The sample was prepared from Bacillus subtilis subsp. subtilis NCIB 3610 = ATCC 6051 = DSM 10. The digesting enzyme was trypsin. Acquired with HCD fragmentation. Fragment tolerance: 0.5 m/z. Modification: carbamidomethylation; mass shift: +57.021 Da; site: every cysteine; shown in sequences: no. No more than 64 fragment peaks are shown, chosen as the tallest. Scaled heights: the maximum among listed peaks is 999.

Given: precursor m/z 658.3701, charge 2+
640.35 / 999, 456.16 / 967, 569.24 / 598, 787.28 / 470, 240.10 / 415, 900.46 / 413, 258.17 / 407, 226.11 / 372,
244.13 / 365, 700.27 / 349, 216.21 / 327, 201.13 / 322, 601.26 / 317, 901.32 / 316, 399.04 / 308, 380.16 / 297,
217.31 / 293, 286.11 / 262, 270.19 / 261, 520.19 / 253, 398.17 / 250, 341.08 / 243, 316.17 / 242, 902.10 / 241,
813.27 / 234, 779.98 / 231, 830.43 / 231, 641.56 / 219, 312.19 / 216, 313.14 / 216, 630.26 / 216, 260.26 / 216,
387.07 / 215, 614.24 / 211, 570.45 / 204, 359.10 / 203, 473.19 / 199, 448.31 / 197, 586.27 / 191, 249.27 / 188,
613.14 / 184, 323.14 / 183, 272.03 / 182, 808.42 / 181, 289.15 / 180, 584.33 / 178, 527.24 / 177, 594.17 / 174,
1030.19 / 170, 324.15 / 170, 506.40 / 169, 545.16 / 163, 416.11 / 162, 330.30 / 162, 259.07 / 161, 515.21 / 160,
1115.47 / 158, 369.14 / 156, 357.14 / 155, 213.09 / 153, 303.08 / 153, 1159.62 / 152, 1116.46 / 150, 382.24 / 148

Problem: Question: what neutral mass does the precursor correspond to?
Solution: 1314.726 Da, i.e. (m/z − 1.00728) × 2.

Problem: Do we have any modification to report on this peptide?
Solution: No, nothing to report.

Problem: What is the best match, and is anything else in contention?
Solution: SLSQSLVQQGIR (0.99)

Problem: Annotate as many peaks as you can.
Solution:
473.19	y4
601.26	y5
700.27	y6
813.27	y7
900.46	y8
1115.47	y10
201.13	b2
416.11	b4
584.33	y5-NH3
398.17	b4-H2O
399.04	b4-NH3
260.26	a3
270.19	b3-H2O or y2-H2O

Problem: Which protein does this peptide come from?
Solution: Uncharacterized oxidoreductase YhxC (yhxC, P40397), residues 203 to 214.

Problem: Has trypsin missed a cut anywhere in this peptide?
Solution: The peptide contains none.

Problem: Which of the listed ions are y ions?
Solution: y4, y5, y6, y7, y8 and y10.

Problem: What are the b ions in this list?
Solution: b2 and b4.